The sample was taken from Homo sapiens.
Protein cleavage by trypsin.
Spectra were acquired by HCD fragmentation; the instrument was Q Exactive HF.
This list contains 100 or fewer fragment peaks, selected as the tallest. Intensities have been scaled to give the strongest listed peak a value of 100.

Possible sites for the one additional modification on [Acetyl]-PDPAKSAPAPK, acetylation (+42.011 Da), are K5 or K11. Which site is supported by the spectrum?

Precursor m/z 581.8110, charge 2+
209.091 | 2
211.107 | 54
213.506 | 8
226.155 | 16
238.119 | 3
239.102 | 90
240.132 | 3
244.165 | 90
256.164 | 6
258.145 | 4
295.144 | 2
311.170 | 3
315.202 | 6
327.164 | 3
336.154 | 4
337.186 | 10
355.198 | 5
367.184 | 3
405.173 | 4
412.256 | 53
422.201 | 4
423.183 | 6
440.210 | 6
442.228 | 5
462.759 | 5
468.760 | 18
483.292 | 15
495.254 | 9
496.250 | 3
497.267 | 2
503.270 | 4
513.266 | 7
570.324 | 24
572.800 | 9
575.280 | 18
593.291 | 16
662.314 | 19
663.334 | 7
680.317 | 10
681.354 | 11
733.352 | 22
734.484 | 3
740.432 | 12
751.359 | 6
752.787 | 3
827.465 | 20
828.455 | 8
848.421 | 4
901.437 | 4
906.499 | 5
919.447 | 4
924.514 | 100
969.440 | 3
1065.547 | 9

The modified residue is K5: [Acetyl]-PDPAK[Acetyl]SAPAPK. A modification at K5 accounts for y2 at 244.165, y4 at 412.256 and y6 at 570.324, whereas one at K11 does not.

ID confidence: 99%
Peak identities:
244.165  y2 +PK
315.202  y3 +A
412.256  y4 +P
483.292  y5 +A
570.324  y6 +S
740.432  y7 +K[Acetyl]
423.183  b4
593.291  b5 +K[Acetyl]
680.317  b6 +S
751.359  b7 +A
848.421  b8 +P
919.447  b9 +A
226.155  y2-H2O
503.270  y10-H2O(2+)
405.173  b4-H2O
575.280  b5-H2O
662.314  b6-H2O
733.352  b7-H2O
367.184  b7-H2O(2+)
901.437  b9-H2O
572.800  precursor-H2O(2+)
240.132  internal APA
258.145  internal K[Acetyl]S
327.164  internal SAPA
337.186  internal APAP
497.267  internal PAK[Acetyl]SA